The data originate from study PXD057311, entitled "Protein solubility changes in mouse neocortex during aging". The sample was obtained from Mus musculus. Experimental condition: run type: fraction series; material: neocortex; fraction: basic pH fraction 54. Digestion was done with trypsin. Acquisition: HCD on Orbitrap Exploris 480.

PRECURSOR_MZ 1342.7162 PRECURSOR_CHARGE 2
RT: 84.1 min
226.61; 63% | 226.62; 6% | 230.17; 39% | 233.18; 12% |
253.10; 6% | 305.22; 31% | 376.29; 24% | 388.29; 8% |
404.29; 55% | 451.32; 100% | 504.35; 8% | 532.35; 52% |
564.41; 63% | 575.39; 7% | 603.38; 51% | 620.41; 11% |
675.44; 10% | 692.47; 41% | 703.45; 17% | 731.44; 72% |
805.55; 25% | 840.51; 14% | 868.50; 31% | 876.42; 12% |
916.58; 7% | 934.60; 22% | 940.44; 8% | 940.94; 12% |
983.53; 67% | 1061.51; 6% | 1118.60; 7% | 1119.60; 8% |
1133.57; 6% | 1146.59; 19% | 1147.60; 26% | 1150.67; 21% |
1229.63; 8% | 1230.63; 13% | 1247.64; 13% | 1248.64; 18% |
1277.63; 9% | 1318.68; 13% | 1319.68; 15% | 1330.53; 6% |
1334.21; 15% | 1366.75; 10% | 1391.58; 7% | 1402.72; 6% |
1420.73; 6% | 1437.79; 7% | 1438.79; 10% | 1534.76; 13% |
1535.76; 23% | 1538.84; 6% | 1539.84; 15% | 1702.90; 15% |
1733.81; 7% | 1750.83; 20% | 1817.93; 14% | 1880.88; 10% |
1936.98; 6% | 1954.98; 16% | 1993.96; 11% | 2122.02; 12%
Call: [TMTpro]-VQAQHDYTATDTDELQLK[TMTpro]
Confidence: 99%
Calculated monoisotopic mass: 2683.3950 Da; Precursor error: +8.5 ppm; Backbone bonds with an ion: 15 of 17; Observed mass: 2683.418 Da; Order not fixed by the main ion series: T10-D11, T12-D13
Fragment matches: 253.10 -> int. HD | 305.22 -> tag ion | 376.29 -> a1 | 404.29 -> b1 | 451.32 -> y1 | 504.35 -> a2 | 532.35 -> b2 | 564.41 -> y2 | 575.39 -> a3 | 603.38 -> b3 | 675.44 -> y3-17 | 692.47 -> y3 | 703.45 -> a4 | 731.44 -> b4 | 805.55 -> y4 | 840.51 -> a5 | 868.50 -> b5 | 916.58 -> y5-18 | 934.60 -> y5 | 940.44 -> b14(2+) | 940.94 -> b14(2+) 13C | 983.53 -> b6 | 1118.60 -> a7 | 1119.60 -> a7 13C | 1146.59 -> b7 | 1147.60 -> b7 13C | 1150.67 -> y7 | 1229.63 -> b8-18 | 1247.64 -> b8 | 1248.64 -> b8 13C | 1318.68 -> b9 | 1319.68 -> b9 13C | 1366.75 -> y9 | 1437.79 -> y10 | 1438.79 -> y10 13C | 1534.76 -> b11 | 1535.76 -> b11 13C | 1538.84 -> y11 | 1733.81 -> b13-17 | 1750.83 -> b13